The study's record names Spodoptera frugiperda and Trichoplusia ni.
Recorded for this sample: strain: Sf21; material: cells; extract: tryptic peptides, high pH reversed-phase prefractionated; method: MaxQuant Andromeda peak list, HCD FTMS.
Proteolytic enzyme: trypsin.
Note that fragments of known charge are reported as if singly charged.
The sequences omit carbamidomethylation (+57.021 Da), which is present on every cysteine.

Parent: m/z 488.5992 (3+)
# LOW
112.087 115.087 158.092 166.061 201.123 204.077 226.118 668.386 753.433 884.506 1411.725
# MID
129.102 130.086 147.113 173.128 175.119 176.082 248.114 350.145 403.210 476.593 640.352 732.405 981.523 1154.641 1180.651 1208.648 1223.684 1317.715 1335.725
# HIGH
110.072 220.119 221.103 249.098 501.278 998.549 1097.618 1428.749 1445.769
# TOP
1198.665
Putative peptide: QHTVNNLRPQTR [99%]
Modified residues: none; Formula: C60H102N24O19; Theoretical neutral mass: 1462.7753 Da; Matched intensity: 62%; Neutral mass: 1462.776 Da
Fragment matches:
ion	m/z
Imm-H	110.072
Imm-R-17	112.087
y1-17	158.092
TV-28 internal	173.128
y1	175.119
TV internal	201.123
PQ internal	226.118
b2-18	248.114
b2-17	249.098
b3-17	350.145
y4	501.278
y5-17	640.352
y6-17	753.433
y7	884.506
y8-17	981.523
y8	998.549
y9	1097.618
y10-18	1180.651
y10	1198.665
y11-18	1317.715
y11	1335.725